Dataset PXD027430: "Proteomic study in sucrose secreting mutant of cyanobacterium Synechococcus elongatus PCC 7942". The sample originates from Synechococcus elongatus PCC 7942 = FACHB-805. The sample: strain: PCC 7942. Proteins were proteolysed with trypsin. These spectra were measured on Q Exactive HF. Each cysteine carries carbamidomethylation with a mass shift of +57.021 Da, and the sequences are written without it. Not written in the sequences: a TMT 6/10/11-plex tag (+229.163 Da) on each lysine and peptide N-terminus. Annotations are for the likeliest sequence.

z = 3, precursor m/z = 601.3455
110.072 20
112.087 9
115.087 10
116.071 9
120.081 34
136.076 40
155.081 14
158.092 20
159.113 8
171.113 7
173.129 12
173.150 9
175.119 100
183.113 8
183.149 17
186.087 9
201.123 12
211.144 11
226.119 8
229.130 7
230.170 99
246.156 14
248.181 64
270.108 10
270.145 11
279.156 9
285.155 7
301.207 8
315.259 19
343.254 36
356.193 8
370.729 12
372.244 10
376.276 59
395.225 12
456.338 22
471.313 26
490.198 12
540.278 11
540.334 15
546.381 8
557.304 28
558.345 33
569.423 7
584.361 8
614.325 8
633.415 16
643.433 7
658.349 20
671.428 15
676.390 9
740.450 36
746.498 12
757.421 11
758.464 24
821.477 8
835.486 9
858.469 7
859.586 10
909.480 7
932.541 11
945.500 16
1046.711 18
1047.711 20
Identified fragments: 175.119 [y1+], 230.170 [tag ion], 740.450 [b6-H2O+], 558.345 [b4+], 557.304 [y5+], 471.313 [b3+], 758.464 [b6+], 658.349 [y6+], 158.092 [y1-NH3+], 945.500 [y9+], 540.334 [b4-H2O+], 671.428 [b5+], 540.278 [y5-NH3+], 757.421 [y7+], 372.244 [b2+], 112.087 [immonium R-NH3], 279.156 [y5++], 301.207 [b1+], 858.469 [y8+], 643.433 [a5+]
Rank 1: AAVSLSVSTVTPLGDR, 0.99
Modified residues: only the fixed ones
Elemental formula: C75[13C]4H137N20[15N]O26
Monoisotopic mass: 1801.0148 Da
Precursor mass error: -0.1 ppm
Backbone bonds with an ion: 12 of 15
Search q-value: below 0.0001
From protein: Co-chaperonin GroES (groES, P22880)
Protein positions: 2-17
Taxon: Synechococcus elongatus
Measured neutral mass: 1801.015 Da
Stretches of unproven order: P12-D15